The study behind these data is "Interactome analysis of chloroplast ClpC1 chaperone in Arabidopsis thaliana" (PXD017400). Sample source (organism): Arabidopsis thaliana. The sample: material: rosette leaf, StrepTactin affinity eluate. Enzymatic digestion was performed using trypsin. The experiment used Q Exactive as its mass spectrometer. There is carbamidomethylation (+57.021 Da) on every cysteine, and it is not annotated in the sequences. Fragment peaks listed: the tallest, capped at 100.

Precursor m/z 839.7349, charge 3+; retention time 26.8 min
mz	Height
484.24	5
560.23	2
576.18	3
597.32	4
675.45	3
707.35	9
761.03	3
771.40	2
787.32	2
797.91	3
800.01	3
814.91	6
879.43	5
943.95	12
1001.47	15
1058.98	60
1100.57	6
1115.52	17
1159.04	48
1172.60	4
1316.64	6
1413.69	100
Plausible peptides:
  SLSIDDEESKPGSSSSNSLLYSSK: 99%
Elemental formula: C104H169N27O45; Calculated monoisotopic mass: 2516.1766 Da; Error: +2.5 ppm; Explained intensity: 91%; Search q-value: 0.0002; Neutral mass: 2516.183 Da; Order taken from the database: S1-L2, G12-L19, Y21-K24
Fragment matches:
484.24  y4
597.32  y5
707.35  y14^2+
771.40  y15^2+
814.91  y16^2+
879.43  y17^2+
943.95  y18^2+
1001.47  y19^2+
1058.98  y20^2+
1115.52  y21^2+
1159.04  y22^2+
1316.64  y13
1413.69  y14